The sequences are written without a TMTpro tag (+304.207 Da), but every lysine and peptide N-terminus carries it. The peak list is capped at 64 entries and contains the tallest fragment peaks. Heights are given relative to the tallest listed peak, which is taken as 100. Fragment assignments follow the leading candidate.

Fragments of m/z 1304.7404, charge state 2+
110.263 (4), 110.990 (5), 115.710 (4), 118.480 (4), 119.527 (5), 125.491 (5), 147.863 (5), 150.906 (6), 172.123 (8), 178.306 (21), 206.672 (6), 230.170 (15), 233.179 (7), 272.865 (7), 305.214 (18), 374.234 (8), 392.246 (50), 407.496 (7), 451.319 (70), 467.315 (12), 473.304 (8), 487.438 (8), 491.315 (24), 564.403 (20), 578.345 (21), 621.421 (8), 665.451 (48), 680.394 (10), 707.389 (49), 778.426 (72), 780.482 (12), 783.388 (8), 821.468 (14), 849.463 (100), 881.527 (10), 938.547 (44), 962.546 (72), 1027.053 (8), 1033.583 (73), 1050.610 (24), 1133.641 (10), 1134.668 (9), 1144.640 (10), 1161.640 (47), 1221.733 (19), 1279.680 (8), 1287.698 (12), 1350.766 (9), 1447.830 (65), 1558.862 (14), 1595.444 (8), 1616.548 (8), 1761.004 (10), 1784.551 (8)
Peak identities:
849.463  b6
1033.583  b8
778.426  b5
962.546  b7
451.319  y1
1447.830  y11
392.246  b1
707.389  b4
665.451  y3
1161.640  b9
938.547  y6
491.315  b2
578.345  b3
564.403  y2
1221.733  y9
305.214  cleaved tag
821.468  a6
1558.862  y12-NH3
780.482  y4
881.527  y5
1133.641  a9
1350.766  y10
473.304  b2-H2O
Candidates, best first:
  SVSEAALAQPEGLLGTDTLK, 0.99
Modified residues: only the fixed ones
Molecular formula: C102[13C]14H196N24[15N]4O38
Theoretical neutral mass: 2607.4616 Da
Cleavages seen: 17 of 19
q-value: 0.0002
Species: Mus musculus
Precursor neutral mass: 2607.466 Da
Order taken from the database: G12-L14

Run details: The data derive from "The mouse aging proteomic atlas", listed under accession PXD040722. The sample originates from Mus musculus. Experimental condition: strain: C57BL/6J; genotype: wild type; mixed in run: ages 6, 15, 24 and 30 months. The digestion used trypsin. For these measurements the instrument was Orbitrap Fusion Lumos.